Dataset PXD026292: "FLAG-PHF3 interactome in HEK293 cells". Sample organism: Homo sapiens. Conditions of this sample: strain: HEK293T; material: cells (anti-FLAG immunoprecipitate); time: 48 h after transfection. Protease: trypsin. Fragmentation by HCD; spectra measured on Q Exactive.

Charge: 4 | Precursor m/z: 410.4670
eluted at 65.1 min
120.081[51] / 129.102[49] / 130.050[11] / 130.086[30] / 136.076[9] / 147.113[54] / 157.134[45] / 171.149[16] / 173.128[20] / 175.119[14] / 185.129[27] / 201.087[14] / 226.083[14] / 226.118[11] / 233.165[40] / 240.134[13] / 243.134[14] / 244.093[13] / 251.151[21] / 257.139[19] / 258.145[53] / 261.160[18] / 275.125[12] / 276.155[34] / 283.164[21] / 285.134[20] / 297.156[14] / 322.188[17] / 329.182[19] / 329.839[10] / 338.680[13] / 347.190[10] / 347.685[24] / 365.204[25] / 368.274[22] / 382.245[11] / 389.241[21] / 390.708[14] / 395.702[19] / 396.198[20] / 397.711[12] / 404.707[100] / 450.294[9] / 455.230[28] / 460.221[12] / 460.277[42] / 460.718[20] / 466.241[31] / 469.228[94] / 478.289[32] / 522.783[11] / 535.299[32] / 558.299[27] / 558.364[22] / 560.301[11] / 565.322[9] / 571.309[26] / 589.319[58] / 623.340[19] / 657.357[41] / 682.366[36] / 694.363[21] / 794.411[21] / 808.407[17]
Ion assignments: 147.113 = y1, 276.155 = y2, 389.241 = y3, 460.277 = y4, 589.319 = y5, 365.204 = b3, 478.289 = b4, 565.322 = b5, 283.164 = b5^2, 694.363 = b6, 347.685 = b6^2, 808.407 = b7, 404.707 = b7^2, 469.228 = b8^2, 129.102 = y1-18, 130.086 = y1-17, 258.145 = y2-18, 571.309 = y5-18, 347.190 = b3-18, 338.680 = b6-18^2, 395.702 = b7-18^2, 396.198 = b7-17^2, 460.221 = b8-18^2, 460.718 = b8-17^2, 450.294 = a4, 157.134 = internal-AL-28, 185.129 = internal-AL, 201.087 = internal-EA, 226.083 = internal-EN-18, 243.134 = internal-EL, 244.093 = internal-EN, 251.151 = internal-HL, 322.188 = internal-AHL
Likeliest peptide: RAHLSENELEALEK 99%
Modifications: none
Molecular formula: C69H115N21O25
Precursor error: +1.0 ppm
Bond coverage: 11 of 13
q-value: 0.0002
Protein: RNA-binding protein 10 (RBM10, P98175)
Position in protein: 793-806
Protein's organism: Homo sapiens
Residues the ladder does not order: R1-H3